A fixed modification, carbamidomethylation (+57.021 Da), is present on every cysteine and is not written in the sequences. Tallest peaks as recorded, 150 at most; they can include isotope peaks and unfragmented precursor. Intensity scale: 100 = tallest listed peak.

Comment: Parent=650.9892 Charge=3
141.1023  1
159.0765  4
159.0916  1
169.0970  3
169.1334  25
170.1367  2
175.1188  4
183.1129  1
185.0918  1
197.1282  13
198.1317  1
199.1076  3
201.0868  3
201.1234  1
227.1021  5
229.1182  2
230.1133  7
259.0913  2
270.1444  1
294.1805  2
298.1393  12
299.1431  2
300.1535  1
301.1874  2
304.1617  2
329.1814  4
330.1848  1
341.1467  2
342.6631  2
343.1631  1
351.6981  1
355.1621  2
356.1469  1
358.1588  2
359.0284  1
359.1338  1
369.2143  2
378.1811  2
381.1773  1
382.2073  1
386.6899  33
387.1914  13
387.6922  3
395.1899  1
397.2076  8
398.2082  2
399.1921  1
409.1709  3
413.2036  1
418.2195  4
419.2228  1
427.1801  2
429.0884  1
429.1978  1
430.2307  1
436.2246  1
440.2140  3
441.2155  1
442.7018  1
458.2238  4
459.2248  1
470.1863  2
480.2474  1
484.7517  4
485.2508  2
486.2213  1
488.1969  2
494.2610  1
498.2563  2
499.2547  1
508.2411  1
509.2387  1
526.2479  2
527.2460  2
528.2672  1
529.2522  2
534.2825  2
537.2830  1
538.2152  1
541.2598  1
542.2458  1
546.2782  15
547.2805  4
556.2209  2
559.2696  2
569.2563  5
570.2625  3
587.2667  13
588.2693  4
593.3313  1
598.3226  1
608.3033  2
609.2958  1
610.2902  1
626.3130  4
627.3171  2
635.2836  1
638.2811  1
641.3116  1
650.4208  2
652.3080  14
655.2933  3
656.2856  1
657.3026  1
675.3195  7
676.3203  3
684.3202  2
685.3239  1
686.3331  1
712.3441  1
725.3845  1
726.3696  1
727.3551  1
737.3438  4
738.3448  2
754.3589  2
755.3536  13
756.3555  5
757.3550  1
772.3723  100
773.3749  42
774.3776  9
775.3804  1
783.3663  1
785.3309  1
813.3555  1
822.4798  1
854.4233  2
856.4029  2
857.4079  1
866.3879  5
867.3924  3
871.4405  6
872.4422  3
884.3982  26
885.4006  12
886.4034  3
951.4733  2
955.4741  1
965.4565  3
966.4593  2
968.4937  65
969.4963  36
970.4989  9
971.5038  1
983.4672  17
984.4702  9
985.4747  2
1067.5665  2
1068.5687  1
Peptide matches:
1. TGAVEEPAEVPVPEQGWR | 99%
Mods: none | Theoretical neutral mass: 1949.9483 Da | Intensity explained: 88% | Cleavages seen: 15 of 17 | Taxon: Homo sapiens | Measured neutral mass: 1949.946 Da | Residues the ladder does not order: T1-G2, G16-W17
Peak assignments: internal PA-CO (141.1023), b(2) (159.0765), immonium W (159.0916), internal PA (169.0970), internal VP-CO (169.1334), internal VP-CO M+1 (170.1367), y(1) (175.1188), internal VP (197.1282), internal VP M+1 (198.1317), internal EP-CO (199.1076), internal AE (201.0868), internal VE-CO (201.1234), internal EP (227.1021), internal VE (229.1182), b(3) (230.1133), internal EE (259.0913), internal PVP (294.1805), internal EPA (298.1393), internal EPA M+1 (299.1431), internal AVE (300.1535), a(4) (301.1874), b(4) (329.1814), b(4) M+1 (330.1848), internal PEQ (355.1621), internal EEP (356.1469), internal VEE (358.1588), y(6)-NH3²⁺ (378.1811), y(6)²⁺ (386.6899), y(6)²⁺ M+1 (387.1914), y(6)²⁺ M+2 (387.6922), internal PAEV (397.2076), internal PAEV M+1 (398.2082), y(3) (418.2195), y(3) M+1 (419.2228), internal EEPA (427.1801), internal AVEE (429.1978), a(5) (430.2307), y(7)²⁺ (436.2246), b(5)-H2O (440.2140), b(5)-H2O M+1 (441.2155), b(5) (458.2238), b(5) M+1 (459.2248), y(8)²⁺ (484.7517), y(8)²⁺ M+1 (485.2508), internal PAEVP (494.2610), y(4)-H2O (528.2672), y(4)-NH3 (529.2522), y(9)²⁺ (534.2825), y(4) (546.2782), y(4) M+1 (547.2805), a(6) (559.2696), b(6)-H2O (569.2563), b(6)-H2O M+1 (570.2625), b(6) (587.2667), b(6) M+1 (588.2693), internal PAEVPV (593.3313), internal PVPEQG (608.3033), y(5) (675.3195), y(5) M+1 (676.3203), b(7) (684.3202), b(7) M+1 (685.3239), b(8)-H2O (737.3438), b(8)-H2O M+1 (738.3448), y(6)-H2O (754.3589), b(8) (755.3536), b(8) M+1 (756.3555), b(8) M+2 (757.3550), y(6) (772.3723), y(6) M+1 (773.3749), y(6) M+2 (774.3776), y(6) M+3 (775.3804), a(9) (856.4029), a(9) M+1 (857.4079), b(9)-H2O (866.3879), b(9)-H2O M+1 (867.3924), y(7) (871.4405), y(7) M+1 (872.4422), b(9) (884.3982), b(9) M+1 (885.4006), b(9) M+2 (886.4034), y(8)-NH3 (951.4733), a(10) (955.4741), b(10)-H2O (965.4565), b(10)-H2O M+1 (966.4593), y(8) (968.4937), y(8) M+1 (969.4963), y(8) M+2 (970.4989), y(8) M+3 (971.5038), b(10) (983.4672), b(10) M+1 (984.4702), b(10) M+2 (985.4747), y(9) (1067.5665), y(9) M+1 (1068.5687)

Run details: Sample from Homo sapiens. Fragmentation | HCD.